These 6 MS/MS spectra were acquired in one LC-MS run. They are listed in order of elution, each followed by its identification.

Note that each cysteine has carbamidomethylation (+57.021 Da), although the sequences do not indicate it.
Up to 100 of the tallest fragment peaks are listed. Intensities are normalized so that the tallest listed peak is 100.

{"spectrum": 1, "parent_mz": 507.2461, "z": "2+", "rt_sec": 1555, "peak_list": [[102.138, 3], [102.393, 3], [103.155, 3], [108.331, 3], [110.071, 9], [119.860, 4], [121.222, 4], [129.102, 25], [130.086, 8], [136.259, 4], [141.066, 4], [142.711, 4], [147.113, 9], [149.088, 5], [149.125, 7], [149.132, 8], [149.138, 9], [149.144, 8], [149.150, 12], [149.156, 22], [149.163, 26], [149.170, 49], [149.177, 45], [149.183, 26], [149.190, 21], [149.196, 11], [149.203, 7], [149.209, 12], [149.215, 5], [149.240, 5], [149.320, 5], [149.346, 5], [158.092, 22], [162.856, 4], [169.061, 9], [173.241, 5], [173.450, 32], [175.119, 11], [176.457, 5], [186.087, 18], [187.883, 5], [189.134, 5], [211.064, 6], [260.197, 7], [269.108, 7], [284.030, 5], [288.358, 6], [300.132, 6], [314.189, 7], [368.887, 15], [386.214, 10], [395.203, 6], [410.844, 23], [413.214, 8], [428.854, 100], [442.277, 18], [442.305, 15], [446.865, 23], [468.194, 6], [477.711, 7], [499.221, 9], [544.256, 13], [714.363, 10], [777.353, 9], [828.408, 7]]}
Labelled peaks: [(147.113, "y1 +K"), (413.214, "y3 +HE"), (544.256, "y4 +M"), (714.363, "y6 +AV"), (828.408, "y7 +N"), (186.087, "b2 +NA"), (300.132, "b3 +N"), (129.102, "y1-H2O"), (130.086, "y1-NH3"), (395.203, "y3-H2O"), (169.061, "b2-NH3"), (158.092, "a2"), (110.071, "imm H")]
What it could be: {"NANAVMHEK": "firm"}
Mods: none | Error: +1.6 ppm | Backbone bonds with an ion: 5 of 8 | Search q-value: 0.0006 | Taxon: Fusobacterium nucleatum | Observed mass: 1012.478 Da | Residues whose order the peaks leave open: N1-A2, A4-V5, H7-E8

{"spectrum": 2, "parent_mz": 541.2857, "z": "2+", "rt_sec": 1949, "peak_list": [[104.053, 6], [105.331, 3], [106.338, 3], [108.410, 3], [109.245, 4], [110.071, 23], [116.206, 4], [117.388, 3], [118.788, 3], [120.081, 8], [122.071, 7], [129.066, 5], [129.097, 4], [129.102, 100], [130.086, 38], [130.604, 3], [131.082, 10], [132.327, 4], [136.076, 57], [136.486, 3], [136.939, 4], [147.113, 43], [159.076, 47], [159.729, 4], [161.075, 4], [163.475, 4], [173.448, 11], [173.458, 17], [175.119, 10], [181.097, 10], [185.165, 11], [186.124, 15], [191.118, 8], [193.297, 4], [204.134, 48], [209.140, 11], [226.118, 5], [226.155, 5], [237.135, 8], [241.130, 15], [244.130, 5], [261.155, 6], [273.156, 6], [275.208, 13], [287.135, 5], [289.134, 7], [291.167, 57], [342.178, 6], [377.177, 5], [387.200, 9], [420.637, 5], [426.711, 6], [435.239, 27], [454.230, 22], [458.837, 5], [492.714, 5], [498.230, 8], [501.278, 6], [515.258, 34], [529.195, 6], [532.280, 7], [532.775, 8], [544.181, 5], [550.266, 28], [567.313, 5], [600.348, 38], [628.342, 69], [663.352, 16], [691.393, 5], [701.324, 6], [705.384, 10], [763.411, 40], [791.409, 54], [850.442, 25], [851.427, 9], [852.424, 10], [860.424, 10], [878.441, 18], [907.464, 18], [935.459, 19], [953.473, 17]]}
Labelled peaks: [(147.113, "y1 +K"), (204.134, "y2 +G"), (291.167, "y3 +S"), (454.230, "y4 +Y"), (567.313, "y5 +L"), (387.200, "b3 +TRE"), (515.258, "b4 +Q"), (628.342, "b5 +L"), (791.409, "b6 +Y"), (878.441, "b7 +S"), (935.459, "b8 +G"), (129.102, "y1-H2O"), (130.086, "y1-NH3"), (186.124, "y2-H2O"), (273.156, "y3-H2O"), (241.130, "b2-NH3"), (498.230, "b4-NH3"), (860.424, "b7-H2O"), (600.348, "a5"), (763.411, "a6"), (850.442, "a7"), (907.464, "a8"), (532.280, "parent-H2O^2"), (532.775, "parent-NH3^2"), (136.076, "imm Y")]
What it could be: {"TREQLYSGK": "firm"}
Mods: none | Error: +0.4 ppm | Backbone bonds with an ion: 6 of 8 | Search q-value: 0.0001 | Taxon: Fusobacterium nucleatum | Observed mass: 1080.557 Da | Residues whose order the peaks leave open: T1-E3
Further peaks fit a co-eluting peptide: TGAGMLDCKK, charge 2, m/z 540.76; its peaks: b2 159.076, y2 275.208, b4 287.135, y3 435.239, y4 550.266, y5 663.352

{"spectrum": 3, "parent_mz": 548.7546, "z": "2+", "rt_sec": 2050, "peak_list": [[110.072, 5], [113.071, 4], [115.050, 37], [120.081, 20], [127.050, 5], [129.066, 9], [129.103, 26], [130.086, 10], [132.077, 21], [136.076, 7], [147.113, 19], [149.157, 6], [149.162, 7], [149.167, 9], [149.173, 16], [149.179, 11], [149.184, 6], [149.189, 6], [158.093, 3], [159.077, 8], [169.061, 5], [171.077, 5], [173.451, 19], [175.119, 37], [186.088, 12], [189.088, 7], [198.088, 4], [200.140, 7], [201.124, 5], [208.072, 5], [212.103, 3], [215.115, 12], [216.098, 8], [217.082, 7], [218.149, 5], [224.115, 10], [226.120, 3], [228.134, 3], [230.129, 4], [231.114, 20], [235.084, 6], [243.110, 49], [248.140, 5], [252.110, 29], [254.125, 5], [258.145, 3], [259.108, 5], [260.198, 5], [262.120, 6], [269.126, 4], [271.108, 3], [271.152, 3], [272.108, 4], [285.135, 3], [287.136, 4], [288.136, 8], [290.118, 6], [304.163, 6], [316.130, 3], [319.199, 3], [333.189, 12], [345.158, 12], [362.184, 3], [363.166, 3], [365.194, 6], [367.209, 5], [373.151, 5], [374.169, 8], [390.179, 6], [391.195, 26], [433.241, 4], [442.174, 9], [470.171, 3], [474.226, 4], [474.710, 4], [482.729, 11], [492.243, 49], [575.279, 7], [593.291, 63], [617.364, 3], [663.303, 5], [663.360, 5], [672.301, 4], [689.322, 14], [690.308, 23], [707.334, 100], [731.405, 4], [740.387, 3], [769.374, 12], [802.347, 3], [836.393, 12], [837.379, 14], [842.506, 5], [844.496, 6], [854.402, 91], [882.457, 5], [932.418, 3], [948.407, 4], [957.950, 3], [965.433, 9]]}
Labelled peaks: [(175.119, "y1 +R"), (304.163, "y2 +E"), (391.195, "y3 +S"), (492.243, "y4 +T"), (593.291, "y5 +T"), (707.334, "y6 +N"), (854.402, "y7 +F"), (115.050, "b2 +GG"), (243.110, "b3 +Q"), (390.179, "b4 +F"), (158.093, "y1-NH3"), (287.136, "y2-NH3"), (374.169, "y3-NH3"), (575.279, "y5-H2O"), (689.322, "y6-H2O"), (690.308, "y6-NH3"), (836.393, "y7-H2O"), (837.379, "y7-NH3"), (965.433, "y8-NH3"), (482.729, "y8-H2O^2"), (373.151, "b4-NH3"), (215.115, "a3"), (362.184, "a4"), (171.077, "int(TS-H2O)"), (186.088, "int(GQ)"), (189.088, "int(TS)"), (198.088, "int(NT-H2O)"), (216.098, "int(NT)"), (217.082, "int(SE)"), (262.120, "int(FN)"), (345.158, "int(FNT-H2O)"), (363.166, "int(FNT)"), (120.081, "imm F")]
What it could be: {"GGQFNTTSER": "firm"}
Mods: none | Error: +0.1 ppm | Backbone bonds with an ion: 8 of 9 | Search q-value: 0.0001 | Taxon: Fusobacterium nucleatum | Observed mass: 1095.495 Da | Residues whose order the peaks leave open: none

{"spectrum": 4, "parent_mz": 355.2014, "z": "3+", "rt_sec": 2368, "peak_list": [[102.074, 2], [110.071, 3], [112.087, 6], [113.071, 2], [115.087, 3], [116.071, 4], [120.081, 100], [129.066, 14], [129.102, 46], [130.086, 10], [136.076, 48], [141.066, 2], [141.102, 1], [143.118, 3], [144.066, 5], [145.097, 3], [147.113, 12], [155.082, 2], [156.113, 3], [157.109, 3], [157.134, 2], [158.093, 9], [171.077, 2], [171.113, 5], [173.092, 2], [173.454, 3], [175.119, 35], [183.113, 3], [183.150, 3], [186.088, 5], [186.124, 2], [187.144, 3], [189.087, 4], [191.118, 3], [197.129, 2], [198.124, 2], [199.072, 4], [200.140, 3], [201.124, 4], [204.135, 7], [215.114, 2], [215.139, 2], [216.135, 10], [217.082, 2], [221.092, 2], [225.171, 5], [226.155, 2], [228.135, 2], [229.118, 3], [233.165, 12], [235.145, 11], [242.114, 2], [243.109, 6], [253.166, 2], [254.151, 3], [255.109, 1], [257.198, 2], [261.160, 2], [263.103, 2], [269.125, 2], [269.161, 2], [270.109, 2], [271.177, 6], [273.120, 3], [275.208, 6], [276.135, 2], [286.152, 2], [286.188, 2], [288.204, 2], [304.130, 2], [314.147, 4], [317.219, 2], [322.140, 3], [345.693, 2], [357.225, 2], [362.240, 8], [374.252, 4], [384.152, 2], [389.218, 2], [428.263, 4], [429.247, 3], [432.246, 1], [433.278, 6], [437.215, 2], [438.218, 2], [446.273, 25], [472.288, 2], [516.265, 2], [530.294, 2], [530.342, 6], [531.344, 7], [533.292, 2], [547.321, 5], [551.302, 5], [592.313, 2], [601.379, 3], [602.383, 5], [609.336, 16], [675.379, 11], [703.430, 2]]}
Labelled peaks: [(147.113, "y1 +K"), (275.208, "y2 +K"), (362.240, "y3 +S"), (433.278, "y4 +A"), (547.321, "y5 +N"), (675.379, "y7 +GA"), (129.066, "b2 +GA"), (276.135, "b3 +F"), (389.218, "b4 +L"), (129.102, "y1-H2O"), (130.086, "y1-NH3"), (257.198, "y2-H2O"), (530.294, "y5-NH3"), (243.109, "int(GAN)"), (255.109, "int(NAS-H2O)"), (273.120, "int(NAS)"), (314.147, "int(GANA)"), (120.081, "imm F")]
What it could be: {"GAFLGANASKK": "firm"}
Mods: none | Error: +0.2 ppm | Backbone bonds with an ion: 8 of 10 | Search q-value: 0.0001 | Taxon: Fusobacterium nucleatum | Observed mass: 1062.582 Da | Residues whose order the peaks leave open: G1-A2, G5-A6

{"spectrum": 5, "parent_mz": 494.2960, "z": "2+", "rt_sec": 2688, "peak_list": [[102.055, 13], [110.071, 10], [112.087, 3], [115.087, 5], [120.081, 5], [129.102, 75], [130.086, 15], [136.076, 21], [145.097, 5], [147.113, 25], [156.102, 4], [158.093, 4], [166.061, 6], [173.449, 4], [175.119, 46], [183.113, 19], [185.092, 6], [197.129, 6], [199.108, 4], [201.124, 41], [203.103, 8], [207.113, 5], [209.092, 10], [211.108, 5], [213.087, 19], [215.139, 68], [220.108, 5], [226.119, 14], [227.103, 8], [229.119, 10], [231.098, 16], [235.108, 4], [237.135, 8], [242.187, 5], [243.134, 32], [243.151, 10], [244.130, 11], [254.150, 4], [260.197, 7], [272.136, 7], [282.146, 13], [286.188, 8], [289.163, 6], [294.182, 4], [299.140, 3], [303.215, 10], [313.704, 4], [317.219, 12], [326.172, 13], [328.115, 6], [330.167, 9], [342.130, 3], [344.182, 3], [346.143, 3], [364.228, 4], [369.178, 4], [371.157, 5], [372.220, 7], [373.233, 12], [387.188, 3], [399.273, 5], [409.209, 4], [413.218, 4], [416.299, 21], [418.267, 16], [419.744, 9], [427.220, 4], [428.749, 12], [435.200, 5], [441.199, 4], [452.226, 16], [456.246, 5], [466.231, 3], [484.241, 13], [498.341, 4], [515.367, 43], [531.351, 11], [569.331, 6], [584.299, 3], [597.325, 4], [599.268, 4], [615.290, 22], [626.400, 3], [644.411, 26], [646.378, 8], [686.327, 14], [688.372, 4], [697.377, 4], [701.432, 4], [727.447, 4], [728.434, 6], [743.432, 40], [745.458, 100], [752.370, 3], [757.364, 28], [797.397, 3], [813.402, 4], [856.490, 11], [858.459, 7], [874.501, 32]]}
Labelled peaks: [(175.119, "y1 +R"), (303.215, "y2 +K"), (416.299, "y3 +L"), (515.367, "y4 +V"), (644.411, "y5 +E"), (745.458, "y6 +T"), (373.233, "y6^2"), (874.501, "y7 +E"), (243.134, "b2 +LE"), (344.182, "b3 +T"), (158.093, "y1-NH3"), (286.188, "y2-NH3"), (399.273, "y3-NH3"), (498.341, "y4-NH3"), (626.400, "y5-H2O"), (313.704, "y5-H2O^2"), (727.447, "y6-H2O"), (728.434, "y6-NH3"), (364.228, "y6-H2O^2"), (856.490, "y7-H2O"), (428.749, "y7-H2O^2"), (326.172, "b3-H2O"), (215.139, "a2"), (330.167, "int(TEV)"), (102.055, "imm E"), (112.087, "imm R-NH3")]
What it could be: {"LETEVLKR": "firm"}
Mods: none | Error: +1.4 ppm | Backbone bonds with an ion: 7 of 7 | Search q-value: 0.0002 | Taxon: Fusobacterium nucleatum | Observed mass: 986.577 Da | Residues whose order the peaks leave open: none
Further peaks fit a co-eluting peptide: KDPDITGIK, charge 2, m/z 493.78; its peaks: y1 147.113, b2 244.130, y2 260.197, y3 317.219, y4 418.267, y5 531.351, y6 646.378, y7 743.432, y8 858.459

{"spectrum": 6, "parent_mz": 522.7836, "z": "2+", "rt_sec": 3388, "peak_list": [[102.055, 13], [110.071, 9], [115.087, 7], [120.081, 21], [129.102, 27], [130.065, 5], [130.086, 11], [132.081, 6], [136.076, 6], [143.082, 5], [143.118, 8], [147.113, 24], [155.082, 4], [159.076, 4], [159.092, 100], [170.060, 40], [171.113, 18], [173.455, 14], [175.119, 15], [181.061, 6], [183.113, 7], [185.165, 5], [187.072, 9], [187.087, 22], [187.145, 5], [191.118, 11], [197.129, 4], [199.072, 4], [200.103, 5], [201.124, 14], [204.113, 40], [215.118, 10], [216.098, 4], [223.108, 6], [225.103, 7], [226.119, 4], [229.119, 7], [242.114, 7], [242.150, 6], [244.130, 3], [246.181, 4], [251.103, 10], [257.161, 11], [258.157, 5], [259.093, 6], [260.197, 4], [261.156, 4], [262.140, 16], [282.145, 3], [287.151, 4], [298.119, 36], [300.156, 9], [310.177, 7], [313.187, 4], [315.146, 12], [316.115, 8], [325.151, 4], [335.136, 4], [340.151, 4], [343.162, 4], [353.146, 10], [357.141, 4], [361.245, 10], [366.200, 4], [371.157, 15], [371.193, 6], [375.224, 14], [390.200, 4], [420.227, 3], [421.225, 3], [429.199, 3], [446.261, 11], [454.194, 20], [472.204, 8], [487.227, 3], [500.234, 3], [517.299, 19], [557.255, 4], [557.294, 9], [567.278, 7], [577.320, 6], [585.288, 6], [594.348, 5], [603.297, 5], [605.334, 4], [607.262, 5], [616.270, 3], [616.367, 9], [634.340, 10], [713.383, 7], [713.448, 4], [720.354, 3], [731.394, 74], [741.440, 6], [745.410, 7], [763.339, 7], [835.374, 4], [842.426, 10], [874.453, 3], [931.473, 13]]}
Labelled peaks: [(147.113, "y1 +K"), (262.140, "y2 +D"), (375.224, "y3 +I"), (446.261, "y4 +A"), (517.299, "y5 +A"), (616.367, "y6 +V"), (745.410, "y7 +E"), (874.453, "y8 +E"), (931.473, "y9 +G"), (171.113, "b2 +LG"), (300.156, "b3 +E"), (429.199, "b4 +E"), (129.102, "y1-H2O"), (130.086, "y1-NH3"), (244.130, "y2-H2O"), (282.145, "b3-H2O"), (143.118, "a2"), (102.055, "imm E")]
What it could be: {"LGEEVAAIDK": "firm"}
Mods: none | Error: +2.6 ppm | Backbone bonds with an ion: 9 of 9 | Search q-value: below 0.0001 | Taxon: Fusobacterium nucleatum | Observed mass: 1043.553 Da | Residues whose order the peaks leave open: none

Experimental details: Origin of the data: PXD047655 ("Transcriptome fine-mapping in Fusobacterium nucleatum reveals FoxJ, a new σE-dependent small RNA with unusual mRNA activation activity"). Biological source: Fusobacterium nucleatum subsp. nucleatum ATCC 23726. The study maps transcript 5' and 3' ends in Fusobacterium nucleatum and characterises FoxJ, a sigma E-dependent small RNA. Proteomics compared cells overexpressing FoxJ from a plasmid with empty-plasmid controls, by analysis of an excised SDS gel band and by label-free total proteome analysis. Sample conditions: strain: ATCC 23726; material: cells; genome: NZ_CP028109.1. enzyme=trypsin. Spectra from Orbitrap Fusion, fragmentation method HCD.